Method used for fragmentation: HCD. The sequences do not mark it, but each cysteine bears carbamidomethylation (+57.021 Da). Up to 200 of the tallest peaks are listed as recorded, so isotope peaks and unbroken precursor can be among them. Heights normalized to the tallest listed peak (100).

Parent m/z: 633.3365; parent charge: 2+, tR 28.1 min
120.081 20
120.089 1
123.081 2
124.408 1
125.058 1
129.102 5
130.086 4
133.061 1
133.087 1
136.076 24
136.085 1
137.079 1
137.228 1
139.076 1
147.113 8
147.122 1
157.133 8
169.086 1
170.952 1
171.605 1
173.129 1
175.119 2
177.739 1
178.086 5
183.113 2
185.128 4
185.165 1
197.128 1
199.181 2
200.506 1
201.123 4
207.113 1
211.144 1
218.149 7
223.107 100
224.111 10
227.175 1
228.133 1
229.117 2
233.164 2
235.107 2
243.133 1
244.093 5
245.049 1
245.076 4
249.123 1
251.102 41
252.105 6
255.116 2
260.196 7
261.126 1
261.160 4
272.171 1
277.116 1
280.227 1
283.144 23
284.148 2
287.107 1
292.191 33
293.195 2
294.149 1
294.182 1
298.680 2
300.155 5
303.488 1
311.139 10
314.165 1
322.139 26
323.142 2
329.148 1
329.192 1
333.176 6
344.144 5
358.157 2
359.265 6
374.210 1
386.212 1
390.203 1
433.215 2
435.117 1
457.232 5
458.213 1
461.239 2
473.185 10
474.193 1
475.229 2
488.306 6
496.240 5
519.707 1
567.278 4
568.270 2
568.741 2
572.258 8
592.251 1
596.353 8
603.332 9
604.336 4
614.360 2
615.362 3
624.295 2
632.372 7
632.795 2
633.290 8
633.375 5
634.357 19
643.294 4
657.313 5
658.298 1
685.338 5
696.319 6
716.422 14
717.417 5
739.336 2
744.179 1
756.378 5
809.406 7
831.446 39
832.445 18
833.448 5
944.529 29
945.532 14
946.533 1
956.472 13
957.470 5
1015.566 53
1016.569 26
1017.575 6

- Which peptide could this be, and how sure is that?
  {"SYALDLDEVIK": "99%"}

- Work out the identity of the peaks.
  - 129.10: y1-H2O
- 130.09: y1-NH3
- 136.08: imm. Y
- 137.08: imm. Y 13C
- 147.11: y1
- 157.13: internal AL-CO
- 185.13: internal AL
- 201.12: internal LD-CO
- 207.11: internal YA-CO
- 223.11: a2
- 224.11: a2 13C
- 229.12: internal LD
- 235.11: internal YA
- 245.08: internal DE
- 251.10: b2
- 252.11: b2 13C
- 260.20: y2
- 300.16: internal ALD
- 322.14: b3
- 323.14: b3 13C
- 344.14: internal DLD
- 359.27: y3
- 457.23: internal LDLD
- 473.19: internal DLDE
- 488.31: y4
- 603.33: y5
- 604.34: y5 13C
- 716.42: y6
- 831.45: y7
- 832.45: y7 13C
- 833.45: y7 13C2
- 944.53: y8
- 945.53: y8 13C
- 946.53: y8 13C2
- 1015.57: y9
- 1016.57: y9 13C
- 1017.58: y9 13C2

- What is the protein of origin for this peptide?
  Aldehyde dehydrogenase X, mitochondrial (ALDH1B1, P30837), residues 134 to 144.

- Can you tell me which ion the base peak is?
  Identity of m/z 223.107: a2 - the first 2 residues (SY), charge 1+, minus CO.

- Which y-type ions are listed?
  y1, y2, y3, y4, y5, y6, y7, y8 and y9.

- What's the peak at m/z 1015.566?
  Peak m/z 1015.566 -> y9: the last 9 residues (ALDLDEVIK), charge 1+.